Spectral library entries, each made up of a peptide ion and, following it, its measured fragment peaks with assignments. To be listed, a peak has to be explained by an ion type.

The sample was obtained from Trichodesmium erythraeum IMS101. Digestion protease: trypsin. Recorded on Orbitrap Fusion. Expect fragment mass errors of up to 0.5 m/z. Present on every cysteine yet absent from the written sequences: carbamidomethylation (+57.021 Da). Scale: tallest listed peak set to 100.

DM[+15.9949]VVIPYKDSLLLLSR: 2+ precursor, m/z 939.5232
136.02 (33) Y immonium
175.12 (15) y1
235.13 (16) a2
263.00 (74) b2
344.15 (16) b3-H2O
362.13 (48) b3
375.20 (14) y3
433.09 (25) a4
461.19 (22) b4
488.17 (13) y4
601.26 (14) y5
639.31 (21) b11++
652.91 (14) y11++
801.46 (31) y7
899.48 (13) y8-NH3
1044.58 (15) y9
1304.71 (100) y11
1305.74 (79) y11 isotope
Estimated probability: 99%